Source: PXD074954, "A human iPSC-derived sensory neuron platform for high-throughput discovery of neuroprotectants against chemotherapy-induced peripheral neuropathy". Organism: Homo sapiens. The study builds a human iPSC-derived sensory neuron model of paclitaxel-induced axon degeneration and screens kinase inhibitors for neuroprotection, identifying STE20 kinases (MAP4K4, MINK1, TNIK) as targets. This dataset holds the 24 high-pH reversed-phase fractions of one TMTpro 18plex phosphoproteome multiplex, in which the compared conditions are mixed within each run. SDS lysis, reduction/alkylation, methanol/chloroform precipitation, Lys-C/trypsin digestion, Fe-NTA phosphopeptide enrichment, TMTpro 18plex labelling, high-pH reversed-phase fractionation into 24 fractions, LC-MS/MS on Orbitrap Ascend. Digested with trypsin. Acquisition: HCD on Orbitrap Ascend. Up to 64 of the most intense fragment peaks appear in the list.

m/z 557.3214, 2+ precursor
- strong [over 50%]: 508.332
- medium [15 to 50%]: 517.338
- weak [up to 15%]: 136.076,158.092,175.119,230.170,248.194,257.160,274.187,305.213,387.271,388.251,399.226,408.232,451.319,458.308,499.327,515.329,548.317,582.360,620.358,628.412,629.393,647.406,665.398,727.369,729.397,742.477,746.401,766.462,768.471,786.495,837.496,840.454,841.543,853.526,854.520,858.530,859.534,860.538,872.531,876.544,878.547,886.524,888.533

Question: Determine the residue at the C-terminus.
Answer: It is arginine (R).

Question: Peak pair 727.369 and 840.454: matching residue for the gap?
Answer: Observed 113.085, residue mass 113.084, matched to leucine or isoleucine (L/I).

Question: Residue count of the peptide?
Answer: Its length is 7 residues.

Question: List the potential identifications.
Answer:
#1 (tmtpro)-T(ph)LGAIVR (99%)

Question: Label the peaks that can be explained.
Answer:
mz,ion
508.332,parent-H3PO4²⁺
175.119,y1
628.412,y6
742.477,b5-H3PO4
629.393,b4-H3PO4
515.329,y5
257.160,y2-NH3
727.369,b4
305.213,tag ion
841.543,b6-H3PO4
548.317,parent-H2O²⁺
158.092,y1-NH3
274.187,y2
458.308,y4
387.271,y3
840.454,b5

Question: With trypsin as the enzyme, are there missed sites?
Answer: No, none.

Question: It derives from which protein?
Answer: Peroxisomal multifunctional enzyme type 2 (HSD17B4, P51659), residues 252 to 258.

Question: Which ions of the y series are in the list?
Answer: y1, y2, y3, y4, y5 and y6.

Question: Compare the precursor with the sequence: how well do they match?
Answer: The theoretical m/z is 557.3213, which gives an error of +0.3 ppm.